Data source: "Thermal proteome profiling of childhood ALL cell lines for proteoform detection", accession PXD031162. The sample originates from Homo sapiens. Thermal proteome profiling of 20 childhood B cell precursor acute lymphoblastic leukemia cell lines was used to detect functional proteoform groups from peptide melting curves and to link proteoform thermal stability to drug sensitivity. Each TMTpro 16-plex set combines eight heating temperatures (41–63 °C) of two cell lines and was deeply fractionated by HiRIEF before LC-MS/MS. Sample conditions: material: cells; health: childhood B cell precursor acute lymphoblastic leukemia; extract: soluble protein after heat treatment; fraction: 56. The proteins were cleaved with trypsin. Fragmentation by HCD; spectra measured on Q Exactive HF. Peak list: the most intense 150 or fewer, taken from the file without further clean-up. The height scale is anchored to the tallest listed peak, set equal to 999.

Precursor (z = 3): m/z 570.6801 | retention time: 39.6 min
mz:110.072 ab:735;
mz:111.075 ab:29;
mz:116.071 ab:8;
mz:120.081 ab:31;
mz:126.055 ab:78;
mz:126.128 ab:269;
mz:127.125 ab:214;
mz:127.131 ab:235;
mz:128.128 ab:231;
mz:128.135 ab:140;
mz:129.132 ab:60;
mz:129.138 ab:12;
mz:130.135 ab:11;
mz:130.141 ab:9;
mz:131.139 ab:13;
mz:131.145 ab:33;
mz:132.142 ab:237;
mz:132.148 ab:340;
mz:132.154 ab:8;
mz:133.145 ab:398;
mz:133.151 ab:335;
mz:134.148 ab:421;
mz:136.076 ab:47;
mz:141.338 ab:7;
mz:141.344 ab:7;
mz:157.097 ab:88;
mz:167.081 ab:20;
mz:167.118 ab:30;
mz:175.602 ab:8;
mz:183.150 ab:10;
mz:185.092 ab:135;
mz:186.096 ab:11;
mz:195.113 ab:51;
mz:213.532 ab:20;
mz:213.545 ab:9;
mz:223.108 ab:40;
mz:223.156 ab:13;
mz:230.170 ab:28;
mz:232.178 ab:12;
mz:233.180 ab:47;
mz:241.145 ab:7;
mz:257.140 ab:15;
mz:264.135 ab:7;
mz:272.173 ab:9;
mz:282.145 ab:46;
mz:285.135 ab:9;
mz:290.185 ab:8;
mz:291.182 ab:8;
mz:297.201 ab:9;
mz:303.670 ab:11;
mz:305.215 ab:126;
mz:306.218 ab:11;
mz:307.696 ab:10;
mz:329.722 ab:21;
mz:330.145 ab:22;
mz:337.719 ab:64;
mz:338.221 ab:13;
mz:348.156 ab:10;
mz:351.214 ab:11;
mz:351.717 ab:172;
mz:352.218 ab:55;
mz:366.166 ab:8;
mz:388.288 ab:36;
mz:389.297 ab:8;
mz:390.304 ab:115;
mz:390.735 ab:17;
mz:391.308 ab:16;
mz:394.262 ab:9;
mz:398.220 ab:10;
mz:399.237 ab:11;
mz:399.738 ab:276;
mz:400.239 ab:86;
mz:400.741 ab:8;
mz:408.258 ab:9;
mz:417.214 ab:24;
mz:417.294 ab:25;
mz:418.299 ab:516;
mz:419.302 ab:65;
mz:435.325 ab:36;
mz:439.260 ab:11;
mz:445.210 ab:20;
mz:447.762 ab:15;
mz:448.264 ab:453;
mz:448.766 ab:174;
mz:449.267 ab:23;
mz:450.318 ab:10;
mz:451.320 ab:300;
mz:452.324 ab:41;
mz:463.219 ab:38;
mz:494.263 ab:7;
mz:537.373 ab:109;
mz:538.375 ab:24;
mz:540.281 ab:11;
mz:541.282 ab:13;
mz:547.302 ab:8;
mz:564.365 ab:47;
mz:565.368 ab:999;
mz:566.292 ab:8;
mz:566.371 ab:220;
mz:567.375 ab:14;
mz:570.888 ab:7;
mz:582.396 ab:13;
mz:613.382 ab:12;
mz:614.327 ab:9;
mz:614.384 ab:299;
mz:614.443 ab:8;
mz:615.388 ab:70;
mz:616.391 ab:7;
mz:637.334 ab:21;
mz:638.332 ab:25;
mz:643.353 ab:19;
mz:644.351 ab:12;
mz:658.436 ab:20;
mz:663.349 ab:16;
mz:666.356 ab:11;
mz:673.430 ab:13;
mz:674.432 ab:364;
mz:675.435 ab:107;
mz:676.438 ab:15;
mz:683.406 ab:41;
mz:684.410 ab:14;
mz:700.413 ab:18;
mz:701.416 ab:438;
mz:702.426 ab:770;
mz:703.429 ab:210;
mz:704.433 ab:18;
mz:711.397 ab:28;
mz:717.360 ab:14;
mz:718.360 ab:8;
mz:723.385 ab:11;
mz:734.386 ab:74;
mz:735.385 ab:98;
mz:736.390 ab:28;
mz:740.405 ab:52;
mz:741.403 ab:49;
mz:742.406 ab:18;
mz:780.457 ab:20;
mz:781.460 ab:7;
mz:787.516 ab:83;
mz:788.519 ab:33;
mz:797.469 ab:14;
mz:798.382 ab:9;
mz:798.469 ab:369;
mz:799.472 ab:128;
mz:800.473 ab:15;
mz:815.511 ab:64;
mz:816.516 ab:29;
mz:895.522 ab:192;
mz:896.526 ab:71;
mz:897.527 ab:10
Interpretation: (tmtpro)-LFHIPPSYK(tmtpro), probability 99%
Modified residues: a TMTpro tag on the N-terminus and a TMTpro tag on K9
Backbone bonds with an ion: 8 of 8
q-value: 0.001
Neutral mass: 1709.018 Da
Specificity: one end was not made by the enzyme
Order taken from the database: none
Fragment matches: [(110.072, "imm. H"), (111.075, "imm. H isotope"), (120.081, "imm. F"), (126.128, "tag reporter"), (127.125, "tag reporter"), (127.131, "tag reporter"), (128.128, "tag reporter"), (128.135, "tag reporter"), (129.132, "tag reporter"), (129.138, "tag reporter"), (130.135, "tag reporter"), (130.141, "tag reporter"), (131.139, "tag reporter"), (131.145, "tag reporter"), (132.142, "tag reporter"), (132.148, "tag reporter"), (132.154, "tag reporter"), (133.145, "tag reporter"), (133.151, "tag reporter"), (134.148, "tag reporter"), (136.076, "imm. Y"), (157.097, "int(PS-CO)"), (167.081, "int(PS-H2O)"), (167.118, "int(PP-CO)"), (185.092, "int(PS)"), (186.096, "int(PS) isotope"), (195.113, "int(PP)"), (257.140, "int(FH-CO)"), (264.135, "int(PPS-H2O)"), (282.145, "int(PPS)"), (285.135, "int(FH)"), (305.215, "tag ion"), (306.218, "tag ion isotope"), (307.696, "y2++"), (330.145, "int(PSY-H2O)"), (348.156, "int(PSY)"), (351.214, "y3++"), (351.717, "b3++"), (352.218, "b3++ isotope"), (390.304, "a1+"), (390.735, "y4-H2O++"), (391.308, "a1+ isotope"), (398.220, "int(FHI)"), (399.738, "y4++"), (400.239, "y4++ isotope"), (400.741, "y4++ 2nd isotope"), (408.258, "b4++"), (418.299, "b1+"), (419.302, "b1+ isotope"), (439.260, "y5-H2O++"), (445.210, "int(PPSY)"), (448.264, "y5++"), (448.766, "y5++ isotope"), (449.267, "y5++ 2nd isotope"), (451.320, "y1+"), (452.324, "y1+ isotope"), (537.373, "a2+"), (538.375, "a2+ isotope"), (565.368, "b2+"), (566.371, "b2+ isotope"), (567.375, "b2+ 2nd isotope"), (614.384, "y2+"), (615.388, "y2+ isotope"), (616.391, "y2+ 2nd isotope"), (674.432, "a3+"), (675.435, "a3+ isotope"), (676.438, "a3+ 2nd isotope"), (683.406, "y3-H2O+"), (684.410, "y3-H2O+ isotope"), (701.416, "y3+"), (702.426, "b3+"), (703.429, "b3+ isotope"), (704.433, "b3+ 2nd isotope"), (780.457, "y4-H2O+"), (781.460, "y4-H2O+ isotope"), (787.516, "a4+"), (788.519, "a4+ isotope"), (798.469, "y4+"), (799.472, "y4+ isotope"), (800.473, "y4+ 2nd isotope"), (815.511, "b4+"), (816.516, "b4+ isotope"), (895.522, "y5+"), (896.526, "y5+ isotope"), (897.527, "y5+ 2nd isotope")]